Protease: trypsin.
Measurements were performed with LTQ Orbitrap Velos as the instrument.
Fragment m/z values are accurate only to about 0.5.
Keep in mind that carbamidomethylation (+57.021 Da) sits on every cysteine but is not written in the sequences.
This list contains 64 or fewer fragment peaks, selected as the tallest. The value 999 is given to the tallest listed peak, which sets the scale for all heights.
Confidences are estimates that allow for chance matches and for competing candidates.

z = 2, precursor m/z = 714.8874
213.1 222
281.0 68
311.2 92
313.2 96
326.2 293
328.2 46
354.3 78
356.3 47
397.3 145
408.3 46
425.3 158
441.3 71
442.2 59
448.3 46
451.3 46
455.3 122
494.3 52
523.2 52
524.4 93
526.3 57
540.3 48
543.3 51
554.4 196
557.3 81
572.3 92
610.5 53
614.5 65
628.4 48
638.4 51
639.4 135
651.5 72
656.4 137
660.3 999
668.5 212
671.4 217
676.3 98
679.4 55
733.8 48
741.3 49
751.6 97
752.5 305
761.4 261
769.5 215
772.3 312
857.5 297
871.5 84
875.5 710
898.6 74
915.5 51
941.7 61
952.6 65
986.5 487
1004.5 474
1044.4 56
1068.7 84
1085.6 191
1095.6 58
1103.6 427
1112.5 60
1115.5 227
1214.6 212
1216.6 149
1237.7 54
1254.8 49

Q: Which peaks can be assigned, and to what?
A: y5 660.3, y7 875.5, y8-H2O 986.5, y8 1004.5, y9 1103.6, b7-NH3 752.5, y7-H2O 857.5, b3 326.2, y6 761.4, b2 213.1, b7 769.5, b6 668.5, b5 554.4, y9-H2O 1085.6, b4 425.3, y10 1216.6, a4 397.3, y11-H2O++ 656.4, b6-NH3 651.5, a5 526.3, b11-NH3 1237.7, y9-H2O++ 543.3, b11 1254.8, b4-NH3 408.3, y3 448.3

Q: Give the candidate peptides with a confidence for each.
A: VLIVENTPDCIR
Confidence: 0.99

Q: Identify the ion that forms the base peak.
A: That peak, m/z 660.3, is y5: the last 5 residues (PDCIR), charge 1+.

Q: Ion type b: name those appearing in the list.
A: b2, b3, b4, b5, b6, b7 and b11.

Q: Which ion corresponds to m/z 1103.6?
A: The signal at m/z 1103.6 corresponds to y9, namely the last 9 residues (VENTPDCIR), charge 1+.

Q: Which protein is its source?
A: Mitochondrial import inner membrane translocase subunit TIM50 (CGC20_0840, A0A3S7X8P8), residues 144 to 155.